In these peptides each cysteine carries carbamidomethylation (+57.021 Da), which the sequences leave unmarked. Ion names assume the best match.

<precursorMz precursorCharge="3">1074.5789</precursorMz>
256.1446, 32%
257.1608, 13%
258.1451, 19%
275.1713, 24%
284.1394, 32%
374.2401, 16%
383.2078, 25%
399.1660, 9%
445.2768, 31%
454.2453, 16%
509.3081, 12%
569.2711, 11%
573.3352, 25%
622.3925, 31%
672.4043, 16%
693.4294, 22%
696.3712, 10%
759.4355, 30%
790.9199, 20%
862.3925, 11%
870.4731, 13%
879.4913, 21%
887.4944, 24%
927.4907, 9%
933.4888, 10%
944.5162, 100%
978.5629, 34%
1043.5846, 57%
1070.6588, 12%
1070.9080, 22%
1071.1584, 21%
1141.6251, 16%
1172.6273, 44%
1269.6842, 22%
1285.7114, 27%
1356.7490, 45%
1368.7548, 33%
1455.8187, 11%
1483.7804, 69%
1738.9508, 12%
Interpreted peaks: 275.17 is y(2) | 374.24 is y(3) | 445.28 is y(4) | 573.34 is y(5) | 672.40 is y(6) | 759.44 is y(7) | 887.49 is y(8) | 944.52 is y(9) | 1043.58 is y(10) | 1172.63 is y(11) | 1285.71 is y(12) | 1356.75 is y(13) | 1455.82 is y(14) | 1738.95 is y(16) | 927.49 is y(17)++ | 509.31 is b(6) | 622.39 is b(7) | 693.43 is b(8) | 879.49 is b(10) | 978.56 is b(11) | 1141.63 is b(12) | 1269.68 is b(13) | 1368.75 is b(14) | 1483.78 is b(15) | 257.16 is y(2)-H2O | 258.15 is y(2)-NH3 | 870.47 is y(8)-NH3 | 256.14 is int. PW-CO | 284.14 is int. PW | 383.21 is int. PWV | 399.17 is int. DPW | 454.25 is int. PWVA | 696.37 is int. PWVALE
Candidate: VALGPAIAGEVYQVDPWVALEVGQSVQAVQK
Assignment confidence: 0.99
Explained intensity: 89%
Bonds covered: 22 of 30
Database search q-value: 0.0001
Source protein: Purine nucleoside phosphorylase slr1573 (slr1573, P74606)
Protein's organism: Synechocystis sp.
Measured neutral mass: 3220.715 Da
Order not fixed by the main ion series: V1-A6, G9-E10, P16-W17, Q30-K31

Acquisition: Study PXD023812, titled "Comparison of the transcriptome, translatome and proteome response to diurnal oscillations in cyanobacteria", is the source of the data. Sample source (organism): Synechocystis sp. PCC 6803 substr. GT-I. Recorded for this sample: strain: PCC 6803 substrain GT-I; material: cells; medium: BG-11; setting: turbidostat photobioreactor, artificial day-night light regime, 7% CO2. The digestion used trypsin. The mass spectrometer used was Q Exactive HF, with HCD as the fragmentation method.